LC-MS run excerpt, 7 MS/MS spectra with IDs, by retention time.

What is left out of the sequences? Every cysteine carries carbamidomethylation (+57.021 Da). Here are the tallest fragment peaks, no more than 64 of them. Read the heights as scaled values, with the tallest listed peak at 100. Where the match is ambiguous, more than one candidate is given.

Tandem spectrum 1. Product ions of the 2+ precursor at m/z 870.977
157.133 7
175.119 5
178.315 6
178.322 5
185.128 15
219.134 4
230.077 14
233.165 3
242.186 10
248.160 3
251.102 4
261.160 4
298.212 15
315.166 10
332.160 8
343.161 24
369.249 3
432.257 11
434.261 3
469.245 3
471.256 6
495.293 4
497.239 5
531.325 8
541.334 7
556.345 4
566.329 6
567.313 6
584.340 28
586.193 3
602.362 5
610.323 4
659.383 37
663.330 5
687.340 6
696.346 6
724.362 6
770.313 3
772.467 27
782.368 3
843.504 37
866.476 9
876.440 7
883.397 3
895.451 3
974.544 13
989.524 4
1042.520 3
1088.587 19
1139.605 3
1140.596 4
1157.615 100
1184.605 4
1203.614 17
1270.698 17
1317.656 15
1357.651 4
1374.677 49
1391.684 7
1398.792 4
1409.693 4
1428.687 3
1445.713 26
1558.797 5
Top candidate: [Carbamyl]-GELKIPAINVNDSVTK
P(correct): 90%
Labelled peaks:
mz,ion
230.08,b2
248.16,y2
315.17,a3
343.16,b3
434.26,y4
471.26,b4
495.29,PAINV internal
556.35,a5
566.33,b5-H2O
567.31,b5-NH3
584.34,b5
663.33,y6
876.44,y8
989.52,y9
1139.61,y11-H2O
1140.60,y11-NH3
1157.62,y11
1270.70,y12
1398.79,y13

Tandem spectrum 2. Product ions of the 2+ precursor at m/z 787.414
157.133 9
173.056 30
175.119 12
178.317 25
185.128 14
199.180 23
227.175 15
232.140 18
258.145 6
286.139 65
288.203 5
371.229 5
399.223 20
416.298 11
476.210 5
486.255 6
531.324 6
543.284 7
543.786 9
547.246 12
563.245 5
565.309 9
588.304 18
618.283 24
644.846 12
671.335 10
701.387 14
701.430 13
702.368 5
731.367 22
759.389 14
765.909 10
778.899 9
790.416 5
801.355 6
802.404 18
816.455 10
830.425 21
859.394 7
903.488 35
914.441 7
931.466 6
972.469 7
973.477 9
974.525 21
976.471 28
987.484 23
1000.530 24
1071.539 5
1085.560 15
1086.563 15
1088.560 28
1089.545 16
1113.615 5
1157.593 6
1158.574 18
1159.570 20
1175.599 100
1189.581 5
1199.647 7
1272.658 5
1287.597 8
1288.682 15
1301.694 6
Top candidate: [Carbamyl]-ELISNASDAVDKLR
P(correct): 90%
Labelled peaks:
mz,ion
173.06,b1
175.12,y1
199.18,LI-CO internal
227.18,LI internal
258.15,a2
286.14,b2
288.20,y2
371.23,a3
399.22,b3
416.30,y3
486.26,b4
531.32,y4
588.30,y11++
644.85,y12++
671.34,b6
701.39,y13++
701.43,y6
778.90,parent-NH3++
816.46,y7
903.49,y8
974.53,y9
1071.54,y10-NH3
1088.56,y10
1157.59,y11-H2O
1158.57,y11-NH3
1159.57,y11-NH3 13C
1175.60,y11
1288.68,y12

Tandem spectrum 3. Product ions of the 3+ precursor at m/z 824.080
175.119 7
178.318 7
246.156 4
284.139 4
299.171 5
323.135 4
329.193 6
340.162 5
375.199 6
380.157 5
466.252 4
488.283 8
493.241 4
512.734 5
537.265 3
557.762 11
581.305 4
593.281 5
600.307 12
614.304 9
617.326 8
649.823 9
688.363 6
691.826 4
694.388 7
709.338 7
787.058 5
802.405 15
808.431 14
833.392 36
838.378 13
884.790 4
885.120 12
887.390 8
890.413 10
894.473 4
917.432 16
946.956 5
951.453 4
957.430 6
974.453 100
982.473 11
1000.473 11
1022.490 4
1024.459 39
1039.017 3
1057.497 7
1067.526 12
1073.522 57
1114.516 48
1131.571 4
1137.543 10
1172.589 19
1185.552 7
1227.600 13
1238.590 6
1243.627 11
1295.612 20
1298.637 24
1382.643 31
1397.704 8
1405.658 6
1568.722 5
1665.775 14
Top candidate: YLN[Deamidated]GHSDVIGGIAVVGDNAELAER
P(correct): 85%
Also possible: something else [15%]
Labelled peaks:
mz,ion
175.12,y1
299.17,GGIA internal
375.20,y3
488.28,y4
537.27,y10++
557.76,b11++
614.30,b12++
617.33,y5
649.82,b13++
688.36,y6
802.41,y7
887.39,b8
917.43,y8
957.43,y9-NH3
974.45,y9
1000.47,b9
1057.50,b10
1073.52,y10
1114.52,b11
1172.59,y11
1227.60,b12
1243.63,y12
1298.64,b13
1397.70,b14

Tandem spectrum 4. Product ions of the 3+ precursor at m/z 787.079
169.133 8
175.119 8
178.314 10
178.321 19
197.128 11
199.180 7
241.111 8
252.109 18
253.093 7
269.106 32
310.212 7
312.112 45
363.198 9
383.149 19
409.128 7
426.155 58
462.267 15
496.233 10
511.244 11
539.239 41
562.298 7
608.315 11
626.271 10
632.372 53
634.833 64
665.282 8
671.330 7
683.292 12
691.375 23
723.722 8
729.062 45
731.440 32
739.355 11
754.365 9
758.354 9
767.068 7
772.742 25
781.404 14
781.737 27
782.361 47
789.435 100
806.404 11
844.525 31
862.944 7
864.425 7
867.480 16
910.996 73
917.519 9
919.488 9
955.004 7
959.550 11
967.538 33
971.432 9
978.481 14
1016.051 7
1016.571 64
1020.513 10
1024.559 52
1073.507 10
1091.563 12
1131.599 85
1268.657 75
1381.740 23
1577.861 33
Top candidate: [Carbamyl]-MHNISGVPVLHDGDLVGIVTSR
P(correct): 85%
Also possible: something else [15%]
Labelled peaks:
mz,ion
169.13,VP-CO internal
175.12,y1
197.13,VP internal
252.11,HN internal
253.09,HD internal
310.21,PVL internal
312.11,b2
363.20,y3
409.13,b3-NH3
426.16,b3
462.27,y4
511.24,a4
539.24,b4
562.30,PVLHD internal
626.27,b5
632.37,y6
634.83,y12++
665.28,b6-H2O
683.29,b6
691.38,y13++
729.06,y21+++
731.44,y7
754.37,a7
758.35,b14++
781.40,parent-NH3+++
781.74,parent-NH3+++ 13C
782.36,b7
789.44,y15++
844.53,y8
864.43,b16++
867.48,y17++
911.00,y18++
959.55,y9
967.54,y19++
978.48,b9
1016.05,y20-NH3++
1016.57,y10
1024.56,y20++
1091.56,b10
1131.60,y11
1268.66,y12
1381.74,y13
1577.86,y15

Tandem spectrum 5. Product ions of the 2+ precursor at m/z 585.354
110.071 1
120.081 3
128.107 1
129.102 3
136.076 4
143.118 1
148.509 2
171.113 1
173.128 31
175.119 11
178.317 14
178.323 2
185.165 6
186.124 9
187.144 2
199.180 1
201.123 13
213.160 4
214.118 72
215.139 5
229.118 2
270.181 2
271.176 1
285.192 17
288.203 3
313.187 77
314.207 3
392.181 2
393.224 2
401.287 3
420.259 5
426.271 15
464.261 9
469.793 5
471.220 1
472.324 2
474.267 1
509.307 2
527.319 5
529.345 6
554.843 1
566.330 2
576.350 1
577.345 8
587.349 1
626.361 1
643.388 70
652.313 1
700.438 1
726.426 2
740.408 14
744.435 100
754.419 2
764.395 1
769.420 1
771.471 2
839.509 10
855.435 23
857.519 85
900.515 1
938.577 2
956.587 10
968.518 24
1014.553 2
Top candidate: [Carbamyl]-GLVLTGGGALLR
P(correct): 90%
Labelled peaks:
mz,ion
175.12,y1
185.17,LV-CO internal
186.12,a2
187.14,LT-CO internal
213.16,LV internal
214.12,b2
215.14,LT internal
271.18,y2-NH3
285.19,a3
288.20,y2
313.19,b3
314.21,VLT internal
401.29,y3
420.26,y9-H2O++
426.27,b4
469.79,y10-H2O++
472.32,y4
509.31,b5-H2O
527.32,b5
529.35,y5
566.33,b6-H2O
576.35,parent-H2O++
626.36,y7-NH3
643.39,y7
726.43,y8-H2O
744.44,y8
769.42,b9
839.51,y9-H2O
857.52,y9
938.58,y10-H2O
956.59,y10

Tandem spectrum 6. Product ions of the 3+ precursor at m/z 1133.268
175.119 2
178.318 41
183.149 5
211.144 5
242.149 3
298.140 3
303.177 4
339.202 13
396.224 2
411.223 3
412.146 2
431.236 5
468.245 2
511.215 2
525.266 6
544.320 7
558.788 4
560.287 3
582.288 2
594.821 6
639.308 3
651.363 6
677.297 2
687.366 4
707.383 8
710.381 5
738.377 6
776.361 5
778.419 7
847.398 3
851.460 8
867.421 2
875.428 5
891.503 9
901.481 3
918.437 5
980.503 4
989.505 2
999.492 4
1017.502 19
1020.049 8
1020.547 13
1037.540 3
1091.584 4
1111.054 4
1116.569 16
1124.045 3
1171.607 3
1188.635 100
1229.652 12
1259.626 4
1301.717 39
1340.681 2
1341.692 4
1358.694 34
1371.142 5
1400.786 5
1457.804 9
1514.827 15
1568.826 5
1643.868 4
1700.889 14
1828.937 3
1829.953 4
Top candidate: AAVTDKTCAVVLEPIQGEGGVLPAELAYLQGAR isolated at M+1
P(correct): 95%
Labelled peaks:
mz,ion
175.12,y1
183.15,PI-CO internal
211.14,PI internal
242.15,b3
298.14,PAE internal
303.18,y3
339.20,PIQ internal
396.22,PIQG internal
411.22,LPAE internal
431.24,y4
468.25,EPIQ internal
525.27,PIQGE internal
544.32,y5
558.79,b11++
582.29,PIQGEG internal
594.82,y11++
651.36,y12++
687.37,b7
707.38,y6
778.42,y7
847.40,b8
891.50,y8
918.44,b9
989.51,a10
999.49,b10-H2O
1017.50,b10
1020.05,y20++
1020.55,y9
1091.58,y10
1116.57,b11
1171.61,y11-NH3
1188.64,y11
1229.65,b12
1301.72,y12
1340.68,b13-H2O
1341.69,b13-H2O 13C
1358.69,b13
1400.79,y13
1457.80,y14
1514.83,y15
1568.83,b15
1643.87,y16
1700.89,y17
1828.94,y18
1829.95,y18 13C

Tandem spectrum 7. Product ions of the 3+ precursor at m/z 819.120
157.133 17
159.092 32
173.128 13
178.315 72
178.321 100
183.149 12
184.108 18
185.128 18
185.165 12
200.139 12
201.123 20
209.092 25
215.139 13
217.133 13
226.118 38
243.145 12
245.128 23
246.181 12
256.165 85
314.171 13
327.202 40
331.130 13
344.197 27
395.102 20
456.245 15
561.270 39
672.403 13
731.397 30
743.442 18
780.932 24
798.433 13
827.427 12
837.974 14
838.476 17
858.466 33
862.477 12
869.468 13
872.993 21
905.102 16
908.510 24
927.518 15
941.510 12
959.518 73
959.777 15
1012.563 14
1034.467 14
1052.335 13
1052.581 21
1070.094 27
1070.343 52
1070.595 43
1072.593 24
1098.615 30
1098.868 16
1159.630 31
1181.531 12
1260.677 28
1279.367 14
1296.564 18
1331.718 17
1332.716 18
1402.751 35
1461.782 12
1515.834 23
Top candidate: [Carbamyl]-VLAESGLNIIAATSLTDAAQQVVK
P(correct): 90%
Labelled peaks:
mz,ion
173.13,y3++
246.18,y2
256.17,b2
314.17,LAE internal
327.20,b3
456.25,b4
672.40,y6
743.44,y7
827.43,b8
858.47,y8
941.51,y9-H2O
959.52,y9
1072.59,y10
1159.63,y11
1260.68,y12
1331.72,y13
1332.72,y13 13C
1402.75,y14
1515.83,y15

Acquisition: Experimental condition: organism: Homo sapiens; method: Orbitrap Fusion Lumos, trypsin digest, EThcD. Proteins were subjected to digestion with trypsin. For these spectra the fragmentation method was HCD.